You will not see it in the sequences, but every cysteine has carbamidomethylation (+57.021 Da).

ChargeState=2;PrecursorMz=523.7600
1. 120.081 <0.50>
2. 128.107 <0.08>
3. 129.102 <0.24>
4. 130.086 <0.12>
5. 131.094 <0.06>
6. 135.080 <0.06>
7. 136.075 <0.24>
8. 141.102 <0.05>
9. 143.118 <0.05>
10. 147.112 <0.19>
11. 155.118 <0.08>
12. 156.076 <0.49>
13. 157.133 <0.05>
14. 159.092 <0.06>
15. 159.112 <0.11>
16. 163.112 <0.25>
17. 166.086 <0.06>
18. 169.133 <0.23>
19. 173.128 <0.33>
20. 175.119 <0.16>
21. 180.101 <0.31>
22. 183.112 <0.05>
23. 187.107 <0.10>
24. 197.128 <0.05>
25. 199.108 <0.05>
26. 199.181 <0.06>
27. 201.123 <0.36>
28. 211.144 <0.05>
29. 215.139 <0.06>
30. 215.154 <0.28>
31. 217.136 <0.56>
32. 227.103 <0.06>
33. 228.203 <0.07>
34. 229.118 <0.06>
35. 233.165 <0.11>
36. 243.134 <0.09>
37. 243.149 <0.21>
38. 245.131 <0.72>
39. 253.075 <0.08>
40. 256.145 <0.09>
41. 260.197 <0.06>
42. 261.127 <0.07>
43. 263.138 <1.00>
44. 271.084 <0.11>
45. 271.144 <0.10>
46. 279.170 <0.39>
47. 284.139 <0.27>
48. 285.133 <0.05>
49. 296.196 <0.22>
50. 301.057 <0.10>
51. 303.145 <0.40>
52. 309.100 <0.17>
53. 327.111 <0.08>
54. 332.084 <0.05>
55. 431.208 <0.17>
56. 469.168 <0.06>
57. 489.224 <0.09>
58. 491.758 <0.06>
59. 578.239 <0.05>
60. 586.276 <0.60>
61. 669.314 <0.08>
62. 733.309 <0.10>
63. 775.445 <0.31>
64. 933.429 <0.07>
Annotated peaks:
* 156.076 = y1
* 303.145 = y2
* 489.224 = y3
* 586.276 = y4
* 733.309 = y5
* 933.429 = y7
* 201.123 = b2
* 285.133 = y2-18
* 669.314 = y5-64
* 183.112 = b2-18
* 296.196 = b3-18
* 173.128 = a2
* 491.758 = parent-64^2
* 431.208 = internal PWF
* 578.239 = internal M[Oxidation]PWF
* 120.081 = immonium F
* 159.092 = immonium W
Proposed sequence: LSLM[Oxidation]PWFH
Assignment confidence: 99%
Modified residues: oxidation on M4; Chemical formula: C51H71N11O11S; Calculated monoisotopic mass: 1045.5055 Da; Mass error: -0.1 ppm; Bond coverage: 7 of 7; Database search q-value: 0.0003; Neutral mass: 1045.505 Da; Specificity: one end was not made by the enzyme; Residues whose order the peaks leave open: none

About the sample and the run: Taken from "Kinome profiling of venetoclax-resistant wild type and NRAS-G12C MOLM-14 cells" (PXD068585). Organism: Homo sapiens. The study asks how acute myeloid leukemia cells become resistant to venetoclax and gilteritinib, with RAS pathway stimulation as the suspected cause. Kinome profiling by multiplexed kinase inhibitor bead enrichment compared MOLM-14 cells with wild type or G12C-mutant NRAS, either treatment-naive or venetoclax resistant. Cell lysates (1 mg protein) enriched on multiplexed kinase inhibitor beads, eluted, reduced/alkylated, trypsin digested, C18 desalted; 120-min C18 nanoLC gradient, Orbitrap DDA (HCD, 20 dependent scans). Sample details: strain: MOLM-14; material: cells; genotype: NRAS G12C; extract: multiplexed kinase inhibitor bead enrichment. Cleaved with trypsin. Fragmentation by HCD; spectra measured on Q Exactive HF.